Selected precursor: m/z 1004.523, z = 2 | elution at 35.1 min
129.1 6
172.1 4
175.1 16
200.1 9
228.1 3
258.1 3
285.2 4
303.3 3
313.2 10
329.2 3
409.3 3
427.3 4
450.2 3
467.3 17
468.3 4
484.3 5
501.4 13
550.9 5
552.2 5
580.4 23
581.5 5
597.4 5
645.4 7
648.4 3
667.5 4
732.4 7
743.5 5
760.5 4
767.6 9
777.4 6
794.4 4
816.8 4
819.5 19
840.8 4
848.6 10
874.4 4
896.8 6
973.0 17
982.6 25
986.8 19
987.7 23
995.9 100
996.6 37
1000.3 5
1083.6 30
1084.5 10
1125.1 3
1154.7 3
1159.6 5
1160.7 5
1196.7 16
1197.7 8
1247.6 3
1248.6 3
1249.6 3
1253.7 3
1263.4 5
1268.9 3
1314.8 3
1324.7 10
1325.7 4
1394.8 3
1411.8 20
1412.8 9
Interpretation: QALNGLSQLTYSSGSPTKR, very high, 99%
Modifications: none
Formula: C85H142N26O30
Bonds covered: 14 of 18
Measured neutral mass: 2007.031 Da
Labelled peaks:
129.1 6 ?
172.1 4 a2
175.1 16 y1
200.1 9 b2
228.1 3 ?
258.1 3 ?
285.2 4 ?
303.3 3 y2
313.2 10 b3
329.2 3 ?
409.3 3 b4-H2O
427.3 4 b4
450.2 3 ?
467.3 17 b5-NH3
468.3 4 b5-NH3 M+1
484.3 5 ?
501.4 13 y4
550.9 5 ?
552.2 5 ?
580.4 23 b6-NH3
581.5 5 b6-NH3 M+1
597.4 5 b6
645.4 7 y6
648.4 3 ?
667.5 4 b7-NH3
732.4 7 y7
743.5 5 ?
760.5 4 ?
767.6 9 ?
777.4 6 ?
794.4 4 b8-H2O
816.8 4 ?
819.5 19 y8
840.8 4 ?
848.6 10 y16²⁺
874.4 4 ?
896.8 6 ?
973.0 17 ?
982.6 25 y9
986.8 19 ?
987.7 23 ?
995.9 100 precursor-H2O²⁺
996.6 37 ?
1000.3 5 ?
1083.6 30 y10
1084.5 10 y10 M+1
1125.1 3 ?
1154.7 3 ?
1159.6 5 ?
1160.7 5 ?
1196.7 16 y11
1197.7 8 y11 M+1
1247.6 3 ?
1248.6 3 ?
1249.6 3 ?
1253.7 3 ?
1263.4 5 ?
1268.9 3 ?
1314.8 3 ?
1324.7 10 y12
1325.7 4 y12 M+1
1394.8 3 y13-NH3
1411.8 20 y13
1412.8 9 y13 M+1

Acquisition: The sample was prepared from Mus musculus. Sample conditions: strain: TX1072 female embryonic stem cell line or derived clone; material: embryonic stem cell nuclear extract; extract: anti-FLAG immunoprecipitation, on-bead digest. Proteolysis was carried out with trypsin. The measurements used Orbitrap Fusion as the mass spectrometer and HCD for fragmentation. MS2 resolution: low (0.5 m/z tolerance).